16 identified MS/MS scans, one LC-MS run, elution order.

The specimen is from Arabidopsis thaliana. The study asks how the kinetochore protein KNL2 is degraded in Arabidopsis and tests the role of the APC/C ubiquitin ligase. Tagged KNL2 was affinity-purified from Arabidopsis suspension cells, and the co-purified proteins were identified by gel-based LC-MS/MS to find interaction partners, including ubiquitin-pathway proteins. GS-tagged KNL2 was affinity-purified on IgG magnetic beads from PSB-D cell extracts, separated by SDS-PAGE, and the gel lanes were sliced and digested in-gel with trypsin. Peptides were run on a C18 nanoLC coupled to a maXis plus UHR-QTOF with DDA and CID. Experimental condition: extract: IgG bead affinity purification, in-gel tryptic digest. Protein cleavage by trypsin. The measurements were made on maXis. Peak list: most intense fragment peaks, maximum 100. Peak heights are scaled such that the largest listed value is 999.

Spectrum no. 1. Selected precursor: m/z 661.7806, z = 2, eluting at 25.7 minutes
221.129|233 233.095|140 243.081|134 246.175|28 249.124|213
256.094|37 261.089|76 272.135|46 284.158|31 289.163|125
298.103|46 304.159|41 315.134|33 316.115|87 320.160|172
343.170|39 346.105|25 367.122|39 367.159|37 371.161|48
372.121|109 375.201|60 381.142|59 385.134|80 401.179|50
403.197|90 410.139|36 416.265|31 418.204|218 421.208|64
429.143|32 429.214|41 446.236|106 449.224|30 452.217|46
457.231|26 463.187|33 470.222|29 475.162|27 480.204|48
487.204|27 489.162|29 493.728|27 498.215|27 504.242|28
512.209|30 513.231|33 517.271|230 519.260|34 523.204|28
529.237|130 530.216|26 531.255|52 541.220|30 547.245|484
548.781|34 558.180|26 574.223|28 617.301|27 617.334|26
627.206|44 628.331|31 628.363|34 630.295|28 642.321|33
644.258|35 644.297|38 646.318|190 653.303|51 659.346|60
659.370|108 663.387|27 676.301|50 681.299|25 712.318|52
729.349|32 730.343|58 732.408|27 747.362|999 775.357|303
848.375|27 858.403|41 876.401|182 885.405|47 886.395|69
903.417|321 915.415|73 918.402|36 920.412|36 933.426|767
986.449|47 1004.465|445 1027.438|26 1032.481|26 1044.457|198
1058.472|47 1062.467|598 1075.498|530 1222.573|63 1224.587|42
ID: EMEGESLEENR
Estimated confidence: 0.99
Also possible: -
Observed mass: 1321.547 Da
Fragment ions: a2 233.095, b2-H2O 243.081, b2 261.089, y2-NH3 272.135, y2 289.163, int EGE-H2O 298.103, int EGE 316.115, b3-H2O 372.121, y3-NH3 401.179, y3 418.204, b4-H2O 429.143, y4-H2O 529.237, y4-NH3 530.216, y4 547.245, b5-H2O 558.180, y5-H2O 642.321, y6-H2O 729.349, y6 747.362, y7 876.401, y8-H2O 915.415, y8 933.426, y9-H2O 1044.457, y9 1062.467

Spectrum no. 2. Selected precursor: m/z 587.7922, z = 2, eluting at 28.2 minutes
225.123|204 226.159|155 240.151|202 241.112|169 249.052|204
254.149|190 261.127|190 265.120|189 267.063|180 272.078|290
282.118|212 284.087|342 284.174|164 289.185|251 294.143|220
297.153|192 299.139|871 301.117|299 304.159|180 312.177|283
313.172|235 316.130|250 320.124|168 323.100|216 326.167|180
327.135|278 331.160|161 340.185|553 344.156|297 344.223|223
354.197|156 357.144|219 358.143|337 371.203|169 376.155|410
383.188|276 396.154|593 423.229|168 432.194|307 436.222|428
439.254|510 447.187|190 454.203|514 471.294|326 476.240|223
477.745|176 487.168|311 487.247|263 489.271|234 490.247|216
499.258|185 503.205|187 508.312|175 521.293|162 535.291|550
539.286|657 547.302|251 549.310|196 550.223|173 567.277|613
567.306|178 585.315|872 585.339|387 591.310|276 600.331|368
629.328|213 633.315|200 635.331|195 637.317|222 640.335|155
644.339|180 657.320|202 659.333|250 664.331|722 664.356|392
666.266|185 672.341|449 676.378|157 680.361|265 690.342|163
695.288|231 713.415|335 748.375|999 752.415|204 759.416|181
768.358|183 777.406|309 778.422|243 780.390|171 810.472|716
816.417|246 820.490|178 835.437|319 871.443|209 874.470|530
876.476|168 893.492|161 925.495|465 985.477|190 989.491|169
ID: GQDPLEVM(ox)AAK
Estimated confidence: 0.90
Also possible: -
Observed mass: 1173.570 Da
Fragment ions: b3-NH3 284.087, y3 289.185, b3 301.117, y4 436.222, y5-CH4SO 471.294, y5 535.291, y6-CH4SO 600.331, y6 664.331, y7-CH4SO 713.415, y7-H2O 759.416, y7 777.406, y8-CH4SO 810.472, y8 874.470, y9-CH4SO 925.495, y9 989.491

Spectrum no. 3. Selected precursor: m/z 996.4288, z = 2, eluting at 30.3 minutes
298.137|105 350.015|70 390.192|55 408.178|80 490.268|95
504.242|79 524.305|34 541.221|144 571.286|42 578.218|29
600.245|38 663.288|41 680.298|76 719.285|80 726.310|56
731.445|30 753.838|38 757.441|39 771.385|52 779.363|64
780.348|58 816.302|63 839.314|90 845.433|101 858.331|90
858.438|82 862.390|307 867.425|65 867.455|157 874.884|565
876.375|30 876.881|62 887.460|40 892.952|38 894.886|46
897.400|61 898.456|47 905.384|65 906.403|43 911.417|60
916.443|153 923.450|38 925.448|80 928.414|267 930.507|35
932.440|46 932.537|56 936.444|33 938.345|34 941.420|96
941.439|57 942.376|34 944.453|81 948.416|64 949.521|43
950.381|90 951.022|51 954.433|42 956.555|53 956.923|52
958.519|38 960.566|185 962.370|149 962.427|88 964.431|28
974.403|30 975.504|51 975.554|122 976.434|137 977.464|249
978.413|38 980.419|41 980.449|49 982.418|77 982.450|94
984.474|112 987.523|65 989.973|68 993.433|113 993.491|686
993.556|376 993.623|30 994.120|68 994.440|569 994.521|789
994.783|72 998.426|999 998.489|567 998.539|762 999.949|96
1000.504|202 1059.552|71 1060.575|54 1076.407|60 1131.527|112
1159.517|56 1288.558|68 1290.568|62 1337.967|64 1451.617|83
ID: NEPAEYEENPDSLNNEK
Estimated confidence: 0.90
Also possible: -
Observed mass: 1990.843 Da
Fragment ions: y3 390.192, y4 504.242, b5 541.221, y12(2+) 726.310, b7-NH3 816.302, y15(2+) 874.884, y8 916.443, b8 962.370, b9 1076.407, y10 1159.517, y11 1288.558, y12 1451.617

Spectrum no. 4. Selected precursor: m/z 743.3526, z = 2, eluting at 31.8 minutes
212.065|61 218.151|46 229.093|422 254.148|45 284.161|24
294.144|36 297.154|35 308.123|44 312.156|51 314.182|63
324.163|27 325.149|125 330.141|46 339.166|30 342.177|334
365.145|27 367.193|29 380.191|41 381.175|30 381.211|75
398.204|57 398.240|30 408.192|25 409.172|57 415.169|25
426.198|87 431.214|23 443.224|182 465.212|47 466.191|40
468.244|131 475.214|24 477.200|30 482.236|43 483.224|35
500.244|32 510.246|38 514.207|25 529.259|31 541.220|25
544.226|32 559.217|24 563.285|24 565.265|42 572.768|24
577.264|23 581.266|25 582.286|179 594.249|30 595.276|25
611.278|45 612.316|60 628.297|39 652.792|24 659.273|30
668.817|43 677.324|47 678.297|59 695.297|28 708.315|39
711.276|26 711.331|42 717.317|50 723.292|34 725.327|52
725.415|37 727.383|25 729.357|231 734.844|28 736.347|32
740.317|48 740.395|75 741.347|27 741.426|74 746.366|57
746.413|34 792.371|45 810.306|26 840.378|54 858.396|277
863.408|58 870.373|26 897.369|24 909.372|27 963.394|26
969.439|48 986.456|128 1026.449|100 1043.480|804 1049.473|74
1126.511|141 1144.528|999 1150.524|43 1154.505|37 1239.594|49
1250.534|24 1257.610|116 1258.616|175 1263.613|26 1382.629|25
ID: NNLTGQEFNSYAK
Estimated confidence: 0.99
Also possible: -
Observed mass: 1484.691 Da
Fragment ions: b2-NH3 212.065, y2 218.151, b2 229.093, a3 314.182, b3-H2O 324.163, b3-NH3 325.149, b3 342.177, int NSY 365.145, y3 381.211, b4-NH3 426.198, b4 443.224, y4 468.244, b5-H2O 482.236, b5-NH3 483.224, b5 500.244, y5-NH3 565.265, y10(2+) 572.768, y5 582.286, b6-NH3 611.278, b6 628.297, y12-H2O(2+) 677.324, y6 729.357, precursor-NH3(2+) 734.844, b7-NH3 740.317, y7-H2O 840.378, y7 858.396, y8-NH3 969.439, y8 986.456, y9-NH3 1026.449, y9 1043.480, y10-H2O 1126.511, y10 1144.528, y11-H2O 1239.594, b11-H2O 1250.534, y11 1257.610, y11 isotope 1258.616

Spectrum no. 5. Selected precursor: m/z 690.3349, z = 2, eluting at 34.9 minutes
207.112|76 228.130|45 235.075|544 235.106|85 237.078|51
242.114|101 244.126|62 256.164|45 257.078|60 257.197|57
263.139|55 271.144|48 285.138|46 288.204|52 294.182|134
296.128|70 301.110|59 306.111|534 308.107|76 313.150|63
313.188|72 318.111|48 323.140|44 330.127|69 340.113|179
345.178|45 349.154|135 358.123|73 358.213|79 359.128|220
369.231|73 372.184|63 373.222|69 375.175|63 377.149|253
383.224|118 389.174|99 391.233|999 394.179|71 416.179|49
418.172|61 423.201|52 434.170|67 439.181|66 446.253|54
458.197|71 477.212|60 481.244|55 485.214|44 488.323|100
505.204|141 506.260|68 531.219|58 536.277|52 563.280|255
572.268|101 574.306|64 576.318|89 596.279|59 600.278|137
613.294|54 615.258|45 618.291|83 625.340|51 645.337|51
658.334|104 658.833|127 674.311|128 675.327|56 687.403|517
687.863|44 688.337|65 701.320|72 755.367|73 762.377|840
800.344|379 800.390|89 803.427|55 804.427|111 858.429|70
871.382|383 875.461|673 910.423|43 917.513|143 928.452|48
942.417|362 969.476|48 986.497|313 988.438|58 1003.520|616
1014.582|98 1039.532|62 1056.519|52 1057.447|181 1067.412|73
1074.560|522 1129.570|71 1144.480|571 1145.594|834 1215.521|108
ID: SM(ox)AAQLAQGDPFK
Estimated confidence: 0.99
Also possible: -
Observed mass: 1378.655 Da
Fragment ions: b2 235.075, b3-CH4SO 242.114, y2 294.182, b3 306.111, b4-CH4SO 313.150, int AQL 313.188, a4 349.154, y3-H2O 373.222, b4 377.149, y3 391.233, int M(ox)AAQ 418.172, a5 477.212, b5 505.204, y4 506.260, y5 563.280, b6-H2O 600.278, b6 618.291, precursor-CH4SO(2+) 658.334, precursor-CH4SO(2+) isotope 658.833, y6-NH3 674.311, y7 762.377, y8-NH3 858.429, y8 875.461, y9-NH3 986.497, y9 1003.520, y10 1074.560, y11 1145.594

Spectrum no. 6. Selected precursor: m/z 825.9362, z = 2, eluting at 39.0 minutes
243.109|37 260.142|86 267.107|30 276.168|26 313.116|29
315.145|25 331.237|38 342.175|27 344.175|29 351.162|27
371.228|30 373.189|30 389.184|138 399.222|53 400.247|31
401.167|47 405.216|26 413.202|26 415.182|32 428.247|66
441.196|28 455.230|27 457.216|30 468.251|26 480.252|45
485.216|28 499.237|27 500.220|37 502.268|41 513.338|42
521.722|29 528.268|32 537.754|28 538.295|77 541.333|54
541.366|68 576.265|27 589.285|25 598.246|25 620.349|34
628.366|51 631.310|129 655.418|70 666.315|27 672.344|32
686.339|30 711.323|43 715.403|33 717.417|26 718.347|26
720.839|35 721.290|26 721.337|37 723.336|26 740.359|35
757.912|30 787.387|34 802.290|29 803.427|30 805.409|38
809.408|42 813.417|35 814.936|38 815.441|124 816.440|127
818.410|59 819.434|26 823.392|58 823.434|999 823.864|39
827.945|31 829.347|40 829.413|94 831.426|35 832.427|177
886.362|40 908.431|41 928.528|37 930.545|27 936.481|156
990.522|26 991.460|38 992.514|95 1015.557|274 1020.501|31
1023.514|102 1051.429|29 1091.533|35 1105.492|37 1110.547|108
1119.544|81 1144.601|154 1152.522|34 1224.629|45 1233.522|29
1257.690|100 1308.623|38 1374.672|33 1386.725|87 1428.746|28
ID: KGEILSSPVSDSLYR
Estimated confidence: 0.90
Also possible: -
Observed mass: 1649.858 Da
Fragment ions: b4 428.247, a5 513.338, y4 538.295, b5 541.333, b6 628.366, b7 715.403, y6-NH3 723.336, y6 740.359, y8 936.481, y9 1023.514, y10 1110.547

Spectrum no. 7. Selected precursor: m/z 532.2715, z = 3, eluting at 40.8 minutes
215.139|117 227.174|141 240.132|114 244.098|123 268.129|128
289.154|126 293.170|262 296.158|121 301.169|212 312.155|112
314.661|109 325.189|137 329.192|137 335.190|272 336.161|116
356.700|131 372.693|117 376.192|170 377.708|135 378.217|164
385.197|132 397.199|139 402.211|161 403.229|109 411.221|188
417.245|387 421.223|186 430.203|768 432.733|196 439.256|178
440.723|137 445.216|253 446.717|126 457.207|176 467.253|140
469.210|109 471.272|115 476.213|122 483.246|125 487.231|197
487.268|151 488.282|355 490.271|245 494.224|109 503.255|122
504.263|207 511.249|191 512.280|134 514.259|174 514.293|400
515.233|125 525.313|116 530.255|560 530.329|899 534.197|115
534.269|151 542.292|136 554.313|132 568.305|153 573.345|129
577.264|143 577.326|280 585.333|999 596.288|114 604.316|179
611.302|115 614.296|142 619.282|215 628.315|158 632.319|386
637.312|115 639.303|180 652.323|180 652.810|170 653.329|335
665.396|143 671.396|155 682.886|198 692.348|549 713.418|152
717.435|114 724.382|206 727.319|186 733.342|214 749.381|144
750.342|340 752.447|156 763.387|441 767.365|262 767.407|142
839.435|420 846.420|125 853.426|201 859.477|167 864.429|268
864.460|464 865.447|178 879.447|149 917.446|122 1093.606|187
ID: TGSMVVGVTADEISTK
Estimated confidence: 0.90
Also possible: -
Observed mass: 1593.793 Da
Fragment ions: y3 335.190, b5 476.213, y5 577.326, a7 604.316, b7-H2O 614.296, b7 632.319, y6 692.348, y7 763.387, y8-H2O 846.420, y8 864.429

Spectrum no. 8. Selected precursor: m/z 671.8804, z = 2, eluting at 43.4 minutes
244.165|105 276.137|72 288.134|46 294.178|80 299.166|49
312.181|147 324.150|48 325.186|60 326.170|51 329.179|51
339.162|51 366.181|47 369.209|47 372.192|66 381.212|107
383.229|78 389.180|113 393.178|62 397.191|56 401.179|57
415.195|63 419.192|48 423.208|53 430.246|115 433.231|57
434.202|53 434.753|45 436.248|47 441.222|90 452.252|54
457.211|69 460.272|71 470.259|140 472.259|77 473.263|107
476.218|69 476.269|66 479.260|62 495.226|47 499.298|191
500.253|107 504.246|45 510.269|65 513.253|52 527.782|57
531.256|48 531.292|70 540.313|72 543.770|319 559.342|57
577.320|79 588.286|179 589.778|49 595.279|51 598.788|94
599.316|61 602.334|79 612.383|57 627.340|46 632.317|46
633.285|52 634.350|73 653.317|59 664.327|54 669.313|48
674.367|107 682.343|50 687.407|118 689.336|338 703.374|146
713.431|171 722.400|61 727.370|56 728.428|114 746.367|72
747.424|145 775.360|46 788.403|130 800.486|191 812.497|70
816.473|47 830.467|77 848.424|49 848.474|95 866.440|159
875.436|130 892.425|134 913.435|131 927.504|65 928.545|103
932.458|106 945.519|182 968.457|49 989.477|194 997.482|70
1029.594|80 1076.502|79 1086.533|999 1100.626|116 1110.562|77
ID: ELATQIQVEALK
Estimated confidence: 0.90
Also possible: -
Observed mass: 1341.746 Da
Fragment ions: y4 460.272, y5 559.342, y6 687.407, y7 800.486, y8 928.545, y9 1029.594, y10 1100.626
Another precursor seems to contribute: QTLMYTATWPK (2+, m/z 670.34): y2 244.165, y3 430.246, y4 531.292, y6 703.374, y7 866.440, y8 997.482, y9 1110.562

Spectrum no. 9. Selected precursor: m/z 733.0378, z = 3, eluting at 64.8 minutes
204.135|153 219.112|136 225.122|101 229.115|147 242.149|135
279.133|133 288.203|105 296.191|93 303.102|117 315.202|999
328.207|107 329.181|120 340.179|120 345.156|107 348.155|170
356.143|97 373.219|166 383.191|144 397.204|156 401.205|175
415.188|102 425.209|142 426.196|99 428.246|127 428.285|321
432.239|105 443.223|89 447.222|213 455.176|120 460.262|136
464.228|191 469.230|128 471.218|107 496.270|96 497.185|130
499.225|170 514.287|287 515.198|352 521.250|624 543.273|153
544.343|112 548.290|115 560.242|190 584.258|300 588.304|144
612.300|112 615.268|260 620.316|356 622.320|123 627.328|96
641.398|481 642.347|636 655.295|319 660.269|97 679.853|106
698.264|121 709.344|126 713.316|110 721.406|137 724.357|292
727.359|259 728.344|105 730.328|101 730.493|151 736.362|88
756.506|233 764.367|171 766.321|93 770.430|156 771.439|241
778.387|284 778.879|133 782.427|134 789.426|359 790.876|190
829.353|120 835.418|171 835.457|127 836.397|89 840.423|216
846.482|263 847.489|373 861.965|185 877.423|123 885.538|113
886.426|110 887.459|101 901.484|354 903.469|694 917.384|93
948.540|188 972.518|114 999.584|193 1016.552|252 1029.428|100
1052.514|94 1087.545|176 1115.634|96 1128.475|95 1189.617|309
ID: VDVSLQPEELDAMENVLPAK
Estimated confidence: 0.99
Also possible: -
Observed mass: 2196.092 Da
Fragment ions: y3 315.202, int SLQ 329.181, int PEE 356.143, b4-H2O 383.191, b4 401.205, y4 428.285, int PEEL 469.230, b5 514.287, int PEELD 584.258, y6 641.398, b6 642.347, int PEELDA 655.295, precursor-NH3(3+) 727.359, y14(2+) 778.387, y8 901.484, y9 972.518, y10 1087.545
Another precursor seems to contribute: AFEVLNSLEVWR (2+, m/z 731.89): b2 219.112, b3 348.155, b4 447.222, y6 789.426, y7 903.469, y8 1016.552

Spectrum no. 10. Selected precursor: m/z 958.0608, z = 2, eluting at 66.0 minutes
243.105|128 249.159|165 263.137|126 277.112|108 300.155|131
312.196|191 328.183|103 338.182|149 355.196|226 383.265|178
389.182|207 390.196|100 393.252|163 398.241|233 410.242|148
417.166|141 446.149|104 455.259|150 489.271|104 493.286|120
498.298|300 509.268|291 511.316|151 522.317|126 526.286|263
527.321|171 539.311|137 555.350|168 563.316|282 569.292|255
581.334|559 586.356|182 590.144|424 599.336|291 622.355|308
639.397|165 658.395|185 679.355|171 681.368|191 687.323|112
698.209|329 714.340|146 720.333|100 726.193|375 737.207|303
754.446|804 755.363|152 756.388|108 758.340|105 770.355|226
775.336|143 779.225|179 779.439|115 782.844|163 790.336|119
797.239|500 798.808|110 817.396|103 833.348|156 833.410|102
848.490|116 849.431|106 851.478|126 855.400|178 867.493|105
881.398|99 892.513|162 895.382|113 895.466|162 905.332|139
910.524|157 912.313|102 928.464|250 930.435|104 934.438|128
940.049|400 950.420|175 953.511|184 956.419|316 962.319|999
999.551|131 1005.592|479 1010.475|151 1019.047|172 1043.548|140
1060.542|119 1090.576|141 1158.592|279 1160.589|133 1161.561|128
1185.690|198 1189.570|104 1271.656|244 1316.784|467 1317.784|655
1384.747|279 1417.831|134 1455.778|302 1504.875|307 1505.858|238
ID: LPTVSTPTIPILLSTYAK
Estimated confidence: 0.90
Also possible: -
Observed mass: 1914.107 Da
Fragment ions: b3 312.196, b4-H2O 393.252, b5 498.298, y5 569.292, b6-H2O 581.334, b6 599.336, b8-H2O 779.439, b9-H2O 892.513, b9 910.524, y9 1005.592, y12 1316.784, y12 isotope 1317.784, y13 1417.831, y14 1504.875

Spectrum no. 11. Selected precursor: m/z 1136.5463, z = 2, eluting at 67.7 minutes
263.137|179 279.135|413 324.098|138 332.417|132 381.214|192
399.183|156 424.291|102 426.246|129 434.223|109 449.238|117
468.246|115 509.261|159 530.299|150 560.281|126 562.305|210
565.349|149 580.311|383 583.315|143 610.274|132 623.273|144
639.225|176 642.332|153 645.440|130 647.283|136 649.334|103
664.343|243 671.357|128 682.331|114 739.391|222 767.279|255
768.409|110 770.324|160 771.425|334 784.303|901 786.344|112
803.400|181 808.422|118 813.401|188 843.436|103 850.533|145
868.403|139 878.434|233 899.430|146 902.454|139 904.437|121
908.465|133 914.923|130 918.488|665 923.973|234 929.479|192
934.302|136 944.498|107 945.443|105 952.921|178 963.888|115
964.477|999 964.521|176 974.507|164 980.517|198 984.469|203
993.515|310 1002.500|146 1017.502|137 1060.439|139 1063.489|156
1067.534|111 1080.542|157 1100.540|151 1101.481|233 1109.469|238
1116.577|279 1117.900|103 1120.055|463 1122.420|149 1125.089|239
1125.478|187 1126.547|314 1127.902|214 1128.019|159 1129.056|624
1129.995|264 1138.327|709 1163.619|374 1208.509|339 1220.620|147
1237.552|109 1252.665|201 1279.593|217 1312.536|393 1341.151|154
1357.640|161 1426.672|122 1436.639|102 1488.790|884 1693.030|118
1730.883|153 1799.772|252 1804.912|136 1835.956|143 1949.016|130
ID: YC(cam)FANQPDIGLWNIAQFSK
Estimated confidence: 0.90
Also possible: -
Observed mass: 2271.078 Da
Fragment ions: b2 324.098, y3 381.214, y5-H2O 562.305, y5 580.311, b5-NH3 639.225, b6-NH3 767.279, b6 784.303, y8 993.515, b9 1109.469, precursor-NH3(2+) 1128.019, y10 1163.619, b11 1279.593, y13 1488.790, y15 1730.883, y17 1949.016

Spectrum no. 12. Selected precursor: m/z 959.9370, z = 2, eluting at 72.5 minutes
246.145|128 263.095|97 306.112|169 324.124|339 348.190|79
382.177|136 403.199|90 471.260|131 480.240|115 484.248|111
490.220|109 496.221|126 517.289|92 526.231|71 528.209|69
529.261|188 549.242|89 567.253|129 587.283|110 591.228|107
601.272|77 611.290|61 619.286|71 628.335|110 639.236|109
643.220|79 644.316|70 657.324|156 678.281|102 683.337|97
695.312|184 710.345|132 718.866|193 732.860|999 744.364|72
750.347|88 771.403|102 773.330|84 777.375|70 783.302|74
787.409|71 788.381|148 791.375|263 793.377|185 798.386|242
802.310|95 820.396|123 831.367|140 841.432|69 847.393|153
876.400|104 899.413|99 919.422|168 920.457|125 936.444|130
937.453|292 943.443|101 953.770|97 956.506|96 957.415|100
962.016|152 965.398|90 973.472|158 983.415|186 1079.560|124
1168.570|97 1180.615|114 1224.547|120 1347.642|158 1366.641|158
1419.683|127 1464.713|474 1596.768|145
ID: YFANQALQSIDNVMMSS
Estimated confidence: 0.90
Also possible: -
Observed mass: 1917.859 Da
Fragment ions: y3-H2O 306.112, y3 324.124, b3 382.177, b4 496.221, b6-NH3 678.281, b6 695.312, y7 783.302, b7-NH3 791.375, b8-NH3 919.422, b8 936.444, y9-H2O 965.398, y9 983.415, y11 1224.547, b12-H2O 1347.642, b13 1464.713

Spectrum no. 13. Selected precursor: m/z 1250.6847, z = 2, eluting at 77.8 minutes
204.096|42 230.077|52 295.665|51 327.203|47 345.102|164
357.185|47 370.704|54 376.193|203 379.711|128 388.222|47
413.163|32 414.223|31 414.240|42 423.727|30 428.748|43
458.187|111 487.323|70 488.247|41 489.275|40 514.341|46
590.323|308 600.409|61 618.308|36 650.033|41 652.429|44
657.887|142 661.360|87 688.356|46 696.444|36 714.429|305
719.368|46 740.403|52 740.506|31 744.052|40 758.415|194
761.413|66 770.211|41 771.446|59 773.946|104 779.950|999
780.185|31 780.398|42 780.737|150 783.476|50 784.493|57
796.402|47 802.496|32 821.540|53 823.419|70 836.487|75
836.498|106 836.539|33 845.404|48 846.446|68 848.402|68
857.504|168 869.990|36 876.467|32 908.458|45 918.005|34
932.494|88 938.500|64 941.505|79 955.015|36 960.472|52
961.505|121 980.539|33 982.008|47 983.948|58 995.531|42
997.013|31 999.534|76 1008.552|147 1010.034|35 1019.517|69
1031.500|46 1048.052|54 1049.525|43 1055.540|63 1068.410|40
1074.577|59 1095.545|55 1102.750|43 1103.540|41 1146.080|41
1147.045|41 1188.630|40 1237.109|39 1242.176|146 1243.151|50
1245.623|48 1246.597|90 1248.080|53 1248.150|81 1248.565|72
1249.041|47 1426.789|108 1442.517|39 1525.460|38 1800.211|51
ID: NVIYGATEILNGGELVEQLGLLGK
Estimated confidence: 0.90
Also possible: -
Observed mass: 2499.355 Da
Fragment ions: b3 327.203, y5 487.323, y6 600.409, b7 719.368, b8 848.402, y8 857.504, b9 961.505, b10 1074.577, b11 1188.630, precursor-NH3(2+) 1242.176, b12 1245.623, y14 1426.789

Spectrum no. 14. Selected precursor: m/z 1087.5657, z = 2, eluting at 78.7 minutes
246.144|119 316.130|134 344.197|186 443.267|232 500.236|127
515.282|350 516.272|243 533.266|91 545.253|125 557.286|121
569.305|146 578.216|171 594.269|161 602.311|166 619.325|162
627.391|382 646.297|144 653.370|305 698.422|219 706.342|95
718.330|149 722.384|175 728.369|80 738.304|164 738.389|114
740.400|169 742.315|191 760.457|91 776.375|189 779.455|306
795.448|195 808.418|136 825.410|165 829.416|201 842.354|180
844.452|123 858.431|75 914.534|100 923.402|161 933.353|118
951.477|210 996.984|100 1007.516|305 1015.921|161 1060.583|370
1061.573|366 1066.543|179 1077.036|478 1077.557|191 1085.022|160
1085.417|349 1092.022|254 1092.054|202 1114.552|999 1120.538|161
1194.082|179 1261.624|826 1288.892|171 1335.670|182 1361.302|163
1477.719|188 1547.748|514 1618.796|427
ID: IVMVLAATNFPWDIDEALR
Estimated confidence: 0.90
Also possible: -
Observed mass: 2173.117 Da
Fragment ions: b3 344.197, b4 443.267, int NFPW 545.253, b6 627.391, b7 698.422, b10 1060.583, y9 1114.552, y10 1261.624, y13 1547.748, y14 1618.796

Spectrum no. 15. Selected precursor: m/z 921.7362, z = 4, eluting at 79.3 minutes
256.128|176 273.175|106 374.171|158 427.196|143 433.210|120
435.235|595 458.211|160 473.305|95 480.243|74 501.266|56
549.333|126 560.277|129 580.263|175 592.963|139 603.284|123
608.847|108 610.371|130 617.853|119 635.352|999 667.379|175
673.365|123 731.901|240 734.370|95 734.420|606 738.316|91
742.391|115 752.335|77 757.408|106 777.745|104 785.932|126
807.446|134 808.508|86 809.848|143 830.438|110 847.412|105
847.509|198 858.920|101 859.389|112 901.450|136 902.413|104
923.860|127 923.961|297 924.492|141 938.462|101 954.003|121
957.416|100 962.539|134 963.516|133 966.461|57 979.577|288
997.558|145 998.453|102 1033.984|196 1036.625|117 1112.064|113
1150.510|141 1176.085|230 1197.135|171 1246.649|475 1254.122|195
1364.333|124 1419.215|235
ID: ILHFVVVGGGPTGVEFAAELHDFVTEDLVSLYPR
Estimated confidence: 0.90
Also possible: -
Observed mass: 3682.916 Da
Fragment ions: int GPT 256.128, int GVEF 433.210, y3 435.235, b13-H2O(2+) 608.847, b5 610.371, b13(2+) 617.853, y5 635.352, b14(2+) 667.379, b15(2+) 731.901, y6 734.420, b7 808.508, y7 847.509, y8 962.539, b10 979.577, b20(2+) 997.558, y20(2+) 1176.085, b23(2+) 1197.135, b24(2+) 1246.649, y22(2+) 1254.122, b27(2+) 1419.215

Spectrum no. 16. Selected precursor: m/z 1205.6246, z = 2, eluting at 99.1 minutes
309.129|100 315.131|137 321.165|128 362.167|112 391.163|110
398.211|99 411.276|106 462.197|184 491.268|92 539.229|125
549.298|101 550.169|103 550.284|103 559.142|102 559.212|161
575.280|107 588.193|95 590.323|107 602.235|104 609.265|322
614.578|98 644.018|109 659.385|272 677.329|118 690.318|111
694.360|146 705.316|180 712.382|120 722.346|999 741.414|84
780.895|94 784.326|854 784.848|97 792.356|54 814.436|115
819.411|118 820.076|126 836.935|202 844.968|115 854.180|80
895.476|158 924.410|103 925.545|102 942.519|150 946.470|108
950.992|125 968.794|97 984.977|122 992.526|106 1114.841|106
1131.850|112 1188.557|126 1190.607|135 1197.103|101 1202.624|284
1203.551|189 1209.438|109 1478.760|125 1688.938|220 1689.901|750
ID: NEAFFIPLYELFLTYGGIFR
Estimated confidence: 0.90
Also possible: -
Observed mass: 2409.235 Da
Fragment ions: b3 315.131, b4 462.197, b5 609.265, a6 694.360, b6-NH3 705.316, y6 712.382, b6 722.346, b7 819.411, y14(2+) 844.968, precursor-NH3(2+) 1197.103, y12 1478.760